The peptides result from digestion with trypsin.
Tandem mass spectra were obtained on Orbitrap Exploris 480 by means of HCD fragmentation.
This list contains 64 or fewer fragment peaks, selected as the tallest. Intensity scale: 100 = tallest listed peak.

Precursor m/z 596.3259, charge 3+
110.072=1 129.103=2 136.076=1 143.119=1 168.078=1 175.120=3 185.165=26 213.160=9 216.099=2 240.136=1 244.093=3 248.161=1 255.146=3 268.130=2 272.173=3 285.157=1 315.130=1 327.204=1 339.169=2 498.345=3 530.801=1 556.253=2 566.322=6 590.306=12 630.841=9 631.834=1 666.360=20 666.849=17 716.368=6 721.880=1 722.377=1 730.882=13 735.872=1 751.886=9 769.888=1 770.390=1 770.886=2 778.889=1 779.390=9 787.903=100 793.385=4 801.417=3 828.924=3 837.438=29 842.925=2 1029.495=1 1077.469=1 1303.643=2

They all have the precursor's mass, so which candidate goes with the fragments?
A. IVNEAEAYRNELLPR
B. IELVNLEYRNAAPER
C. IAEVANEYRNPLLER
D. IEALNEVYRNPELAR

(A)
Counting the matched b and y ions gives 12 for A, 4 for B, 3 for C and 2 for D.

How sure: 99%
Peak identities: [(787.903, "y13^2+"), (837.438, "y14^2+"), (185.165, "a2"), (666.360, "y11^2+"), (730.882, "y12^2+"), (779.390, "y13-17^2+"), (630.841, "y10^2+"), (213.160, "b2"), (566.322, "y9^2+"), (828.924, "y14-17^2+"), (498.345, "y4"), (175.120, "y1"), (255.146, "y2-17"), (272.173, "y2"), (244.093, "int(NE)"), (216.099, "int(NE-28)"), (327.204, "b3"), (530.801, "y8^2+"), (315.130, "int(NEA)"), (722.377, "y12-18^2+ isotope"), (721.880, "y12-18^2+"), (136.076, "Y immonium")]